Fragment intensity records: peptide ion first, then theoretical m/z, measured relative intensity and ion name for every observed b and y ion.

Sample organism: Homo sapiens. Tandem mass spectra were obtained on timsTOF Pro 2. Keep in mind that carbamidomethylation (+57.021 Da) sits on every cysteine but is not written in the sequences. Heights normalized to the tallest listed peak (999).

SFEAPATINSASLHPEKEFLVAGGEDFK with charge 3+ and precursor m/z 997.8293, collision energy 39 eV
364.150	374	b3
435.187	999	b4
603.277	460	b6
704.325	366	b7
723.331	279	y7
783.396	279	y14(2+)
817.409	311	b8
1018.484	197	b10
1088.039	358	y20(2+)
1135.079	433	b21(2+)
1170.597	220	b22(2+)
1195.105	460	y22(2+)
1230.624	629	y23(2+)
1279.150	393	y24(2+)
1289.637	185	b13
1314.669	240	y25(2+)

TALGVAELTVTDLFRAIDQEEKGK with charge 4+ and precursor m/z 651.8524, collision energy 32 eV
286.176	586	b3
417.204	889	y7(2+)
442.266	425	b5
461.272	477	y4
509.264	522	y9(2+)
513.303	644	b6
587.315	593	y10(2+)
642.346	71	b7
717.391	658	y12(2+)
718.373	348	y6
755.430	129	b8
774.904	735	y13(2+)
825.428	651	y14(2+)
856.477	129	b9
874.963	735	y15(2+)
925.486	999	y16(2+)
982.028	947	y17(2+)
1046.550	638	y18(2+)
1082.068	716	y19(2+)
1320.691	374	y11

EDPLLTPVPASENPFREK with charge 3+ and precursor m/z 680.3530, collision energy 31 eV
147.113	61	y1
276.155	109	y2
338.692	708	y5(2+)
432.257	787	y3
455.214	460	b4
568.298	896	b5
587.796	666	y10(2+)
637.330	999	y11(2+)
669.345	490	b6
685.857	939	y12(2+)
736.381	987	y13(2+)
790.421	400	y6
792.923	630	y14(2+)
849.465	478	y15(2+)
897.991	490	y16(2+)
919.463	248	y7
1006.495	388	y8
1077.532	357	y9
1174.585	684	y10
1471.754	394	y13

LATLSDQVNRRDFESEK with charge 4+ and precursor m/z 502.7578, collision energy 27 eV
363.187	993	y3
492.230	493	y4
601.319	874	b6
627.849	453	b11(2+)
639.298	467	y5
704.352	723	y11(2+)
805.382	999	y13(2+)
861.924	690	y14(2+)

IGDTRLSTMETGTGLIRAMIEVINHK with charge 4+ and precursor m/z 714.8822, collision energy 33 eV
284.172	368	y2
372.206	39	b7(2+)
488.250	352	b9(2+)
511.299	383	y4
552.771	685	b10(2+)
603.295	554	b11(2+)
610.367	957	y5
631.806	445	b12(2+)
656.373	306	b6
662.382	329	y11(2+)
682.330	527	b13(2+)
710.840	310	b14(2+)
718.924	643	y12(2+)
739.410	182	y6
743.405	376	b7
747.435	612	y13(2+)
767.383	329	b15(2+)
797.958	899	y14(2+)
826.469	678	y15(2+)
844.452	426	b8
852.494	341	y7
876.993	999	y16(2+)
941.514	35	y17(2+)
975.493	674	b9
1003.014	93	b19(2+)
1007.035	387	y18(2+)
1054.571	205	y9
1057.558	287	y19(2+)
1059.556	213	b20(2+)
1104.535	318	b10
1124.077	217	b21(2+)
1173.611	360	b22(2+)
1205.583	170	b11
1210.672	236	y10
1262.604	275	b12

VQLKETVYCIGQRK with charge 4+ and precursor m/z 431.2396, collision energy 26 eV
228.134	279	b2
381.208	579	y6(2+)
462.740	293	y7(2+)
488.294	568	y4
562.798	232	y9(2+)
598.356	272	b5
601.378	999	y5
691.366	407	y11(2+)
699.404	303	b6
761.409	363	y6
924.472	138	y7
1124.588	390	y9

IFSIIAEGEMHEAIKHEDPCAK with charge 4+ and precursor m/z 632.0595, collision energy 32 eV
348.192	178	b3
428.685	290	y7(2+)
461.276	376	b4
475.233	387	y4
717.843	318	y12(2+)
719.303	159	y6
856.362	178	y7
876.396	449	y15(2+)
940.917	999	y16(2+)
976.435	290	y17(2+)
984.457	267	y8
1032.978	240	y18(2+)
1297.620	345	y11

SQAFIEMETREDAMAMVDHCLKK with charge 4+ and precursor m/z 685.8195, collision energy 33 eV
287.135	550	b3
388.292	424	y3
434.203	474	b4
547.287	639	b5
548.323	550	y4
551.281	999	y9(2+)
652.320	576	y11(2+)
685.381	619	y5
800.408	417	y6
899.477	455	y7
936.413	480	b8
967.450	519	y16(2+)
1030.517	329	y8
1097.492	297	y18(2+)
1101.554	550	y9
1154.034	487	y19(2+)

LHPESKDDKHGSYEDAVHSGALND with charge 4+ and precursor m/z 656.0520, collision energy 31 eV
248.088	444	y2
251.150	999	b2
361.172	378	y3
404.203	594	b7(2+)
442.217	319	y9(2+)
477.246	268	b4
525.764	35	b9(2+)
594.294	429	b10(2+)
622.805	444	b11(2+)
666.321	877	b12(2+)
692.373	94	b6
713.321	106	y7
747.852	444	b13(2+)
786.340	854	y15(2+)
807.400	181	b7
850.387	358	y16(2+)
869.887	444	b15(2+)
883.427	271	y9
905.406	362	b16(2+)
907.901	440	y17(2+)
922.427	220	b8
954.940	322	b17(2+)
998.454	193	y10
1023.469	484	b18(2+)
1050.521	161	b9
1066.985	279	b19(2+)
1131.015	232	b21(2+)
1187.557	346	b22(2+)
1434.613	216	y14